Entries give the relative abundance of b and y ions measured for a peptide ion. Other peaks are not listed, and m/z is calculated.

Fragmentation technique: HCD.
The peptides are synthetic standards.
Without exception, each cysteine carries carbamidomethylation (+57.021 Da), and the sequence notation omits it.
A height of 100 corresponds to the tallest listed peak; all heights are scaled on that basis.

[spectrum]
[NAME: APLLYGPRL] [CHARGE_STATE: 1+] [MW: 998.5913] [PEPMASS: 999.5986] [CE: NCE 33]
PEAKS
169.097 , 30 "b(2)"; 282.181 , 100 "b(3)"; 385.256 , 20 "y(3)";
395.265 , 85 "b(4)"; 558.329 , 55 "b(5)"; 615.350 , 35 "b(6)";
718.425 , 25 "y(6)"; 868.504 , 35 "b(8)"

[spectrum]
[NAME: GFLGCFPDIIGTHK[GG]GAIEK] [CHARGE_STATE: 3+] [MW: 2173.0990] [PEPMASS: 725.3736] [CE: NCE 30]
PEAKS
147.113 , 7 "y(1)"; 205.097 , 32 "b(2)"; 276.155 , 6 "y(2)";
318.181 , 11 "b(3)"; 375.203 , 5 "b(4)"; 389.239 , 5 "y(3)";
499.275 , 2 "y(8)^2"; 517.298 , 6 "y(5)"; 527.786 , 8 "y(9)^2";
535.233 , 2 "b(5)"; 584.328 , 5 "y(10)^2"; 640.870 , 9 "y(11)^2";
698.383 , 5 "y(12)^2"; 746.910 , 100 "y(13)^2"; 759.436 , 7 "y(6)";
820.444 , 44 "y(14)^2"; 896.495 , 7 "y(7)"; 900.459 , 16 "y(15)^2";
928.970 , 70 "y(16)^2"; 985.512 , 13 "y(17)^2"; 997.543 , 4 "y(8)";
1054.564 , 35 "y(9)"; 1167.648 , 14 "y(10)"; 1280.732 , 3 "y(11)";
1395.759 , 3 "y(12)"; 1492.812 , 10 "y(13)"

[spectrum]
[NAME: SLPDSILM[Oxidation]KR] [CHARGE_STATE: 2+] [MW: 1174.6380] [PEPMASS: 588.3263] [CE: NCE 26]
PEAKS
201.123 , 5 "b(2)"; 382.228 , 3 "y(6)^2"; 488.268 , 100 "y(8)^2";
544.810 , 2 "y(9)^2"; 563.333 , 3 "y(4)"; 676.417 , 1 "y(5)";
763.449 , 4 "y(6)"; 878.476 , 2 "y(7)"; 975.529 , 17 "y(8)"

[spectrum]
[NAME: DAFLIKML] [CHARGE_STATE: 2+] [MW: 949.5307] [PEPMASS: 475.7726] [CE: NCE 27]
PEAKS
132.102 , 23 "y(1)"; 187.071 , 53 "b(2)"; 263.142 , 16 "y(2)";
309.206 , 3 "y(5)^2"; 334.140 , 75 "b(3)"; 382.741 , 37 "y(6)^2";
391.237 , 56 "y(3)"; 447.224 , 25 "b(4)"; 504.321 , 100 "y(4)";
560.308 , 13 "b(5)"; 617.405 , 73 "y(5)"; 764.474 , 53 "y(6)";
819.443 , 17 "b(7)"

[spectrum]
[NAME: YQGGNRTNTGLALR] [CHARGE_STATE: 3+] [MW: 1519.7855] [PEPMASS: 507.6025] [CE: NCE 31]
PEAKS
175.119 , 3 "y(1)"; 292.129 , 6 "b(2)"; 359.240 , 2 "y(3)";
472.324 , 1 "y(4)"; 529.346 , 3 "y(5)"; 586.828 , 4 "y(11)^2";
615.339 , 100 "y(12)^2"; 630.393 , 2 "y(6)"; 679.368 , 18 "y(13)^2";
744.436 , 1 "y(7)"; 845.484 , 2 "y(8)"

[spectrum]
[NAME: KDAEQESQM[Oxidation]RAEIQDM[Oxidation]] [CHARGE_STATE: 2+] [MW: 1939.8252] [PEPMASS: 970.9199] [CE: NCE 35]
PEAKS
166.053 , 60 "y(1)"; 244.129 , 74 "b(2)"; 281.080 , 89 "y(2)";
315.166 , 48 "b(3)"; 409.139 , 46 "y(3)"; 444.209 , 46 "b(4)";
522.223 , 22 "y(4)"; 572.267 , 28 "b(5)"; 610.272 , 8 "b(10)^2";
645.791 , 9 "b(11)^2"; 701.310 , 48 "b(6)"; 710.312 , 80 "b(12)^2";
766.854 , 37 "b(13)^2"; 788.342 , 20 "b(7)"; 830.883 , 51 "b(14)^2";
878.404 , 23 "y(7)"; 888.397 , 100 "b(15)^2"; 916.401 , 18 "b(8)";
1153.498 , 6 "y(9)"; 1219.537 , 5 "b(10)"; 1240.530 , 15 "y(10)";
1290.574 , 6 "b(11)"; 1419.617 , 11 "b(12)"

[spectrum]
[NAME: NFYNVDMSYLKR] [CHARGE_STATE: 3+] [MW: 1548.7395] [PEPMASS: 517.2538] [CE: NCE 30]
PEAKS
175.119 , 58 "y(1)"; 262.119 , 34 "b(2)"; 303.214 , 13 "y(2)";
333.700 , 11 "y(5)^2"; 399.221 , 29 "y(6)^2"; 416.298 , 16 "y(3)";
425.182 , 18 "b(3)"; 456.734 , 34 "y(7)^2"; 506.268 , 47 "y(8)^2";
563.290 , 84 "y(9)^2"; 579.361 , 24 "y(4)"; 644.821 , 100 "y(10)^2";
666.393 , 45 "y(5)"; 797.434 , 37 "y(6)"; 912.461 , 92 "y(7)";
1011.529 , 39 "y(8)"; 1125.572 , 8 "y(9)"

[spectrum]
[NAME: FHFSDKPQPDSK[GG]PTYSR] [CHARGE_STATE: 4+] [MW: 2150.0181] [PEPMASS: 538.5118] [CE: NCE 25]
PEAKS
175.119 , 1 "y(1)"; 262.151 , 4 "y(2)"; 285.135 , 29 "b(2)";
312.161 , 34 "y(5)^2"; 425.214 , 15 "y(3)"; 432.203 , 7 "b(3)";
476.746 , 2 "y(7)^2"; 494.238 , 2 "b(8)^2"; 510.244 , 30 "b(12)^3";
526.262 , 14 "y(4)"; 534.259 , 70 "y(8)^2"; 542.595 , 6 "b(13)^3";
573.948 , 1 "y(14)^3"; 576.278 , 7 "b(14)^3"; 582.786 , 4 "y(9)^2";
600.278 , 9 "b(10)^2"; 622.971 , 14 "y(15)^3"; 623.315 , 100 "y(5)";
630.632 , 2 "b(15)^3"; 634.262 , 2 "b(5)"; 643.794 , 13 "b(11)^2";
668.657 , 2 "y(16)^3"; 764.863 , 11 "b(12)^2"; 860.418 , 1 "y(14)^2";
987.468 , 2 "b(8)"

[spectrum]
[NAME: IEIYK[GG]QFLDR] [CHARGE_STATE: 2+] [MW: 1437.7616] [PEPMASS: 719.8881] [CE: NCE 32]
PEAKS
175.119 , 22 "y(1)"; 243.134 , 95 "b(2)"; 290.146 , 17 "y(2)";
356.218 , 20 "b(3)"; 403.230 , 16 "y(3)"; 460.751 , 12 "y(6)^2";
519.281 , 10 "b(4)"; 542.283 , 32 "y(7)^2"; 550.298 , 34 "y(4)";
598.825 , 18 "y(8)^2"; 678.357 , 58 "y(5)"; 761.419 , 5 "b(5)";
889.478 , 2 "b(6)"; 920.495 , 70 "y(6)"; 1083.558 , 100 "y(7)";
1196.642 , 61 "y(8)"; 1325.685 , 13 "y(9)"

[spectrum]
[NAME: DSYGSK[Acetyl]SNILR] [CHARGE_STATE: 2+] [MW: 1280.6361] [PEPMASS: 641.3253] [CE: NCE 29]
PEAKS
175.119 , 22 "y(1)"; 203.066 , 7 "b(2)"; 288.203 , 17 "y(2)";
401.287 , 7 "y(3)"; 423.151 , 4 "b(4)"; 430.253 , 4 "y(7)^2";
515.330 , 17 "y(4)"; 540.296 , 43 "y(9)^2"; 583.812 , 5 "y(10)^2";
602.362 , 44 "y(5)"; 772.468 , 23 "y(6)"; 859.500 , 33 "y(7)";
916.521 , 100 "y(8)"; 1079.584 , 12 "y(9)"

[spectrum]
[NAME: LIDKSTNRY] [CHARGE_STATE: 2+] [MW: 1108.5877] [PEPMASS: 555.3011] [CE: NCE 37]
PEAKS
182.081 , 19 "y(1)"; 227.175 , 10 "b(2)"; 338.182 , 4 "y(2)";
342.202 , 6 "b(3)"; 384.704 , 9 "y(6)^2"; 442.217 , 16 "y(7)^2";
452.225 , 4 "y(3)"; 498.759 , 9 "y(8)^2"; 553.273 , 17 "y(4)";
640.305 , 85 "y(5)"; 768.400 , 55 "y(6)"; 772.420 , 8 "b(7)";
883.427 , 100 "y(7)"; 996.511 , 14 "y(8)"

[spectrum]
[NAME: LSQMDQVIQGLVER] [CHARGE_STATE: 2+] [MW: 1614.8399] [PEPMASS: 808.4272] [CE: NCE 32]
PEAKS
175.119 , 18 "y(1)"; 201.123 , 6 "b(2)"; 304.162 , 16 "y(2)";
329.182 , 21 "b(3)"; 403.230 , 22 "y(3)"; 460.222 , 6 "b(4)";
516.314 , 6 "y(4)"; 573.336 , 58 "y(5)"; 575.249 , 7 "b(5)";
701.394 , 64 "y(6)"; 703.308 , 5 "b(6)"; 708.369 , 1 "y(12)^2";
802.376 , 8 "b(7)"; 814.478 , 100 "y(7)"; 913.547 , 48 "y(8)";
915.460 , 3 "b(8)"; 1041.605 , 39 "y(9)"; 1100.541 , 1 "b(10)";
1156.632 , 62 "y(10)"; 1287.673 , 44 "y(11)"; 1415.731 , 4 "y(12)";
1502.763 , 3 "y(13)"

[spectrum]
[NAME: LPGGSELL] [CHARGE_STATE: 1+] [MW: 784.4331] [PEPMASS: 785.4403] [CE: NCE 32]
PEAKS
132.102 , 2 "y(1)"; 211.144 , 13 "b(2)"; 245.186 , 7 "y(2)";
268.166 , 6 "b(3)"; 325.187 , 13 "b(4)"; 412.219 , 13 "b(5)";
541.262 , 85 "b(6)"; 654.346 , 45 "b(7)"; 672.356 , 100 "y(7)"

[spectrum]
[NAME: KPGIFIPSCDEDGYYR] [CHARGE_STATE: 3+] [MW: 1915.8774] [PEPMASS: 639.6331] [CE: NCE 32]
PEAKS
175.119 , 23 "y(1)"; 226.155 , 6 "b(2)"; 283.176 , 3 "b(3)";
328.710 , 2 "b(6)^2"; 338.182 , 16 "y(2)"; 377.237 , 2 "b(7)^2";
396.261 , 10 "b(4)"; 420.753 , 2 "b(8)^2"; 501.246 , 6 "y(3)";
539.201 , 4 "y(8)^2"; 543.329 , 27 "b(5)"; 558.267 , 66 "y(4)";
631.243 , 21 "y(10)^2"; 656.413 , 100 "b(6)"; 673.294 , 57 "y(5)";
790.359 , 4 "b(14)^2"; 802.337 , 29 "y(6)"; 840.498 , 13 "b(8)";
917.364 , 42 "y(7)"; 1000.528 , 4 "b(9)"; 1077.394 , 16 "y(8)";
1115.555 , 4 "b(10)"; 1164.426 , 18 "y(9)"; 1261.479 , 7 "y(10)"